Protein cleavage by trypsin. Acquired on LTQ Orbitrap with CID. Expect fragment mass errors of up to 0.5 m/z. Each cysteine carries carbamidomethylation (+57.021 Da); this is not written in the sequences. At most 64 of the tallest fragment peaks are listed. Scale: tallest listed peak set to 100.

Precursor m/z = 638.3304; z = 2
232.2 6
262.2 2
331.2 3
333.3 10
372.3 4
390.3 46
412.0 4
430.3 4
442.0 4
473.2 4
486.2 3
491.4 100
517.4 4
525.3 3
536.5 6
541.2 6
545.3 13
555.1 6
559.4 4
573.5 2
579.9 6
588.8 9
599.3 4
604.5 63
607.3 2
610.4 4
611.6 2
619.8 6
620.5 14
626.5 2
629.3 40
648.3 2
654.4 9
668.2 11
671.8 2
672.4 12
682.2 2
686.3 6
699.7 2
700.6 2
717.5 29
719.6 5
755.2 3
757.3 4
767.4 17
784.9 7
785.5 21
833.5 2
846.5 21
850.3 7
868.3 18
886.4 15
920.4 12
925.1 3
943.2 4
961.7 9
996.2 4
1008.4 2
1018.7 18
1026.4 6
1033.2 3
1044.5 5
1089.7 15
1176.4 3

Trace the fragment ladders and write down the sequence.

A neutral mass of 1274.646 Da follows from the precursor at m/z 638.3304 with charge 2+.

y ladder (C-terminus first), start = water + proton (19.018):
y2 232.2: +213.2 = a gap that could be G + R, or N + V
y3 333.3: +101.1 = T
y4 390.3: +57.0 = G
y5 491.4: +101.1 = T
y6 604.5: +113.1 = L/I
y7 717.5: +113.0 = L/I
y8 846.5: +129.0 = E
y9 961.7: +115.2 = D
y10 1018.7: +57.0 = G
y11 1089.7: +71.0 = A
MH+ - last y ion: 186.0 = a gap that could be W, or A + D, or E + G, or S + V

b ladder, read from the N-terminal end, beginning with a proton (1.007):
b? 430.3: +429.3 = a stretch of undetermined residues
b? 559.4: +129.1 = E
b? 672.4: +113.0 = L/I
b? 785.5: +113.1 = L/I

Combined: [186.0 Da]AGDELLTGT[213.2 Da]. These steps give only the mass of each gap. L is written for L/I.

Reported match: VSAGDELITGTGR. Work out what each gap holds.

186.0 = VS (calculated 186.100)
213.2 = GR (calculated 213.123)
The peptide's calculated mass is 1274.647 Da.

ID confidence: secure
Annotation: y(2) 232.2 | y(3) 333.3 | y(4) 390.3 | y(5) 491.4 | y(6) 604.5 | y(7) 717.5 | y(8) 846.5 | y(9) 961.7 | y(10) 1018.7 | y(11) 1089.7 | y(11)^2+ 545.3 | y(12)^2+ 588.8 | b(5) 430.3 | b(6) 559.4 | b(7) 672.4 | b(8) 785.5 | y(4)-H2O 372.3 | b(7)-H2O 654.4 | b(8)-H2O 767.4 | parent-H2O^2+ 629.3